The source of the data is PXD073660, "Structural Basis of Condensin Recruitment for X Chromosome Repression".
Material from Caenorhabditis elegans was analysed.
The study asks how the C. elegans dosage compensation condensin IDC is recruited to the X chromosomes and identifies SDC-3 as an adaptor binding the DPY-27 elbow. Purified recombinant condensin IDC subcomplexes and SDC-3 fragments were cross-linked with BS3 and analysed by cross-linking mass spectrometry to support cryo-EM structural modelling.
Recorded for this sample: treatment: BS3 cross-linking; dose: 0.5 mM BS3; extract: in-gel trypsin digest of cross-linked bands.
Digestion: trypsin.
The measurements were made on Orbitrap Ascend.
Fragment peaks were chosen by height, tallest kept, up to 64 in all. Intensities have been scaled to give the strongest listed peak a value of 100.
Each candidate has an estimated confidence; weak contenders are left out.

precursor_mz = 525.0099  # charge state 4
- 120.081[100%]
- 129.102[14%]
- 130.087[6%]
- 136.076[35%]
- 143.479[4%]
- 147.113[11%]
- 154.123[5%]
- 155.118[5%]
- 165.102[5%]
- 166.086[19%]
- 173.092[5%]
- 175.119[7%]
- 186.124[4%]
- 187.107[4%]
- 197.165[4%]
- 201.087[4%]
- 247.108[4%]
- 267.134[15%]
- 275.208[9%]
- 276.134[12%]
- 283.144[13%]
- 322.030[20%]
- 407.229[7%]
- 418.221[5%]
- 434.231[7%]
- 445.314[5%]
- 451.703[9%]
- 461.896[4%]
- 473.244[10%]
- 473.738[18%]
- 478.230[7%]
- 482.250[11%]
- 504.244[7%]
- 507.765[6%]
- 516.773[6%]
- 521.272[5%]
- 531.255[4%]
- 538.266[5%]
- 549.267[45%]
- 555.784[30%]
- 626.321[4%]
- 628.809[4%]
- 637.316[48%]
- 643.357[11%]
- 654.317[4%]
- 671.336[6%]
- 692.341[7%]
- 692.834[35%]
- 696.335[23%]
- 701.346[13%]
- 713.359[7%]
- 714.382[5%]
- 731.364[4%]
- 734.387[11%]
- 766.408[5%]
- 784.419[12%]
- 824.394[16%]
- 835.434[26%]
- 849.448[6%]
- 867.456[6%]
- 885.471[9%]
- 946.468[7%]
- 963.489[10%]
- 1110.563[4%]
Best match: [+57.0215]-KYEAFQYFQTC[+57.0215]EAVKK - unlikely, 35% / K[+57.0215]YEAFQYFQTC[+57.0215]EAVKK - unlikely, 35% / KYE[+57.0215]AFQYFQTC[+57.0215]EAVKK - unlikely, 15%
Same sequence; the site is what is uncertain.
Protein match: Mitotic chromosome and X-chromosome-associated protein mix-1 (mix-1, Q09591)
Position in protein: 234-249
Ion assignments for the first candidate:
mz,ion
120.081,imm F
129.102,y1-H2O
130.087,y1-NH3
136.076,imm Y
147.113,y1
173.092,EA-CO internal
186.124,b1
201.087,EA internal
275.208,y2
276.134,FQ internal
418.221,y7++
445.314,y4
473.244,y8-H2O++
473.738,y8-NH3++
478.230,b3
482.250,y8++
521.272,a4
531.255,b4-H2O
549.267,b4
555.784,y9++
628.809,y10-NH3++
637.316,y10++
692.341,y11-H2O++
692.834,y11-NH3++
696.335,b5
701.346,y11++
734.387,y6
824.394,b6
835.434,y7
946.468,y8-NH3
963.489,y8
1110.563,y9